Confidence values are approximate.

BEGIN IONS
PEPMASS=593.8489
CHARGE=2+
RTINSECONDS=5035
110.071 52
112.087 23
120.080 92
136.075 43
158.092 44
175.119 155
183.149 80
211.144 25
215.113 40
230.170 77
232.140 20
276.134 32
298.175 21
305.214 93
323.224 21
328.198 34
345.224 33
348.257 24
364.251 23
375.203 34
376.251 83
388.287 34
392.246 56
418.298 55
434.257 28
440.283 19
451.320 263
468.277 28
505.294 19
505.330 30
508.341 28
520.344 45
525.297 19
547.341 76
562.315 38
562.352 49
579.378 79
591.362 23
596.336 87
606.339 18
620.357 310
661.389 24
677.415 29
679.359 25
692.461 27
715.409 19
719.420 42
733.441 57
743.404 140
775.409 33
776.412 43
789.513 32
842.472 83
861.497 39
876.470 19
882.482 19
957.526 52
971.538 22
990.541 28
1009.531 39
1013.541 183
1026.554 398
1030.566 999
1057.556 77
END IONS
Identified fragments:
ion	m/z
y1 +R	175.119
y2 +G	232.140
y3 +L	345.224
y5 +FV	591.362
y7 +GA	719.420
b1 +[TMTpro]-Y	468.277
b2 +G	525.297
b3 +A	596.336
b4 +F	743.404
b5 +V	842.472
y1-NH3	158.092
y2-NH3	215.113
y3-NH3	328.198
a1	440.283
a4	715.409
imm R-NH3	112.087
imm F	120.080
imm Y	136.075
whole tag	305.214
First choice: [TMTpro]-YGAFVLGR
ID confidence: high
Other candidates: none
Elemental formula: C50[13C]7H88N12[15N]2O13
Calculated mass: 1185.6831 Da
Mass error: +0.1 ppm
Bonds covered: 7 of 7
Order not fixed by the main ion series: none

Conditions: The origin of the sample is Mus musculus. The study asks whether the phosphatases Phlpp1 and Phlpp2 regulate endochondral ossification and how their loss changes chondrocyte signaling. Chondrocytes from wild type, Phlpp1-/-, Phlpp2-/- and Phlpp1/2 double knockout mice were profiled by TMTpro-multiplexed total and phospho-proteomics, alongside transcriptomics. Experimental condition: material: chondrocytes; extract: total protein (unenriched); fraction: 04. Digestion protease: trypsin. Acquisition instrument: Orbitrap Fusion Lumos.